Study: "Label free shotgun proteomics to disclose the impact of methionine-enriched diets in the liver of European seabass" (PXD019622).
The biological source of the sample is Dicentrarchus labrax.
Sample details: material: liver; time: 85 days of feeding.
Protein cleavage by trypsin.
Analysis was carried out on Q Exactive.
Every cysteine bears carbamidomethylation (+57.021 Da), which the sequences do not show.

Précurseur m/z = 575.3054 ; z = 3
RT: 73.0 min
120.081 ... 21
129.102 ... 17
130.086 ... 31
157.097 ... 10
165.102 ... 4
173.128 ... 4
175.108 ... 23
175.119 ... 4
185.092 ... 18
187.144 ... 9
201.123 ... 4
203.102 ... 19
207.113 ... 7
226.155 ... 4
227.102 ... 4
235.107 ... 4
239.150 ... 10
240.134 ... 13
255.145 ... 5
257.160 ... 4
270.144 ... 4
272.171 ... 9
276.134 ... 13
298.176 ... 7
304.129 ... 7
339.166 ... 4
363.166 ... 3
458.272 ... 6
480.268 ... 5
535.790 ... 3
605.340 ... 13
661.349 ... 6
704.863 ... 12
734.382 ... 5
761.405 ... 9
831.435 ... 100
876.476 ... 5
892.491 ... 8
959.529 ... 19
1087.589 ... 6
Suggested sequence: TTLSSFQKPEFSVPR (0.99)
Elemental formula: C78H122N20O24 | Precursor error: +0.2 ppm | Share of listed intensity explained: 74% | Bond coverage: 11 of 14 | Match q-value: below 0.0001 | Stretches of unproven order: S5-F6, S12-V13
Peak annotations: immonium F (120.081), internal LS-CO (173.128), a2 (175.108), y1 (175.119), b2-H2O (185.092), internal LS (201.123), b2 (203.102), internal SF-CO (207.113), internal KP (226.155), internal PE (227.102), internal SF (235.107), y2-NH3 (255.145), internal QK (257.160), y2 (272.171), internal FQ (276.134), b3-H2O (298.176), internal SFQ (363.166), y4 (458.272), y8 2+ (480.268), y9-NH3 2+ (535.790), y5 (605.340), y11 2+ (661.349), y12 2+ (704.863), y6 (734.382), y13 2+ (761.405), y7 (831.435), y8 (959.529), y9 (1087.589)